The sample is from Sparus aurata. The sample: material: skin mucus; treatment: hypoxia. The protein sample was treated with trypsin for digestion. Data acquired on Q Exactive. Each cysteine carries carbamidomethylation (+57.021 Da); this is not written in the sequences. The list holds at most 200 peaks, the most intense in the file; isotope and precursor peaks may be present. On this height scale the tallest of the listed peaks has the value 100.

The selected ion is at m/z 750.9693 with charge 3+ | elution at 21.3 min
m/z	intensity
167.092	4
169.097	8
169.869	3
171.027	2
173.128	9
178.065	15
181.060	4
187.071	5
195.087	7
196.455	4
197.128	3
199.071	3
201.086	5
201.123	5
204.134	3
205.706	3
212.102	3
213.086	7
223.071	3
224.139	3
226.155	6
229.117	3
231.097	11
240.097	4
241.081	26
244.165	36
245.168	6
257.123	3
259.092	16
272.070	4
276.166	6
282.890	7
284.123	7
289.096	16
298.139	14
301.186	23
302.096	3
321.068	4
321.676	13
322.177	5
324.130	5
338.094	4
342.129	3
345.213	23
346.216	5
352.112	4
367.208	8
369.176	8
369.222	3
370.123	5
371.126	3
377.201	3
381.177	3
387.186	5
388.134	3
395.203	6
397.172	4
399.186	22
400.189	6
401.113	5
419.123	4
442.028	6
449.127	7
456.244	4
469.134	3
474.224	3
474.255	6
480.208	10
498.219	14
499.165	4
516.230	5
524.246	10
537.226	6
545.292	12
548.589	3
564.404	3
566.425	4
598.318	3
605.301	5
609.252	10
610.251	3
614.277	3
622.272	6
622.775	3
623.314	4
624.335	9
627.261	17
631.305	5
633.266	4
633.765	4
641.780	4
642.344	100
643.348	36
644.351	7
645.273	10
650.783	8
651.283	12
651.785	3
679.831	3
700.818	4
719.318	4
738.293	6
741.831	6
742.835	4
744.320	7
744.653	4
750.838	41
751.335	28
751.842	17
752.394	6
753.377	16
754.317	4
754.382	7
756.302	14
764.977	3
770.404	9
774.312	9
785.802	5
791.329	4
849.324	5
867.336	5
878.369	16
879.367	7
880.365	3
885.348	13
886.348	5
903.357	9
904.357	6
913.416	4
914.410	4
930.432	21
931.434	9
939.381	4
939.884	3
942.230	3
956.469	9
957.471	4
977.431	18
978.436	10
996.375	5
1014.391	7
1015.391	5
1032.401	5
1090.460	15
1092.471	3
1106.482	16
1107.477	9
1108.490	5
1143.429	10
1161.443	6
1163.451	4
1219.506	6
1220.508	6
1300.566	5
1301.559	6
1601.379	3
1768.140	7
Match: EKEEEEEEECCQPAETPK - 0.98
Theoretical neutral mass: 2249.8940 Da
Error: -3.5 ppm
Explained intensity: 53%
Backbone bonds with an ion: 14 of 17
Protein: Uncharacterized protein (LOC115573300, A0A671X5H1)
Residues: 328-345
Species: Sparus aurata
Peptide ends: one end was not made by the enzyme
Residues whose order the peaks leave open: E1-E3, P17-K18
What each peak is:
- internal PA, 169.097
- internal AE, 201.086
- internal ET-H2O, 213.086
- y2-H2O, 226.155
- y4-NH3^2, 229.117
- internal ET, 231.097
- internal EE-H2O, 241.081
- y2, 244.165
- y2 isotope, 245.168
- internal EE, 259.092
- internal CQ, 289.096
- internal PAE, 298.139
- internal CC, 321.068
- y6^2, 321.676
- y6^2 isotope, 322.177
- y3, 345.213
- y3 isotope, 346.216
- b3-H2O, 369.176
- internal EEE-H2O, 370.123
- internal EEE-H2O isotope, 371.126
- b3, 387.186
- internal EEE, 388.134
- internal PAET, 399.186
- internal PAET isotope, 400.189
- internal EEC-H2O, 401.113
- internal EEC, 419.123
- internal CCQ, 449.127
- y4-H2O, 456.244
- y4, 474.255
- b4-H2O, 498.219
- b4, 516.230
- y9-NH3^2, 537.226
- y5, 545.292
- y6-H2O, 624.335
- b5-H2O, 627.261
- y6, 642.344
- y6 isotope, 643.348
- y6 2nd isotope, 644.351
- b5, 645.273
- y7-NH3, 753.377
- y7-NH3 isotope, 754.382
- b6-H2O, 756.302
- y7, 770.404
- b6, 774.312
- b7-H2O, 885.348
- b7-H2O isotope, 886.348
- b7, 903.357
- b7 isotope, 904.357
- y8-NH3, 913.416
- y8, 930.432
- y8 isotope, 931.434
- b8-H2O, 1014.391
- b8-H2O isotope, 1015.391
- b8, 1032.401
- y9, 1090.460
- b9-H2O, 1143.429
- b9, 1161.443
- y10, 1219.506
- y10 isotope, 1220.508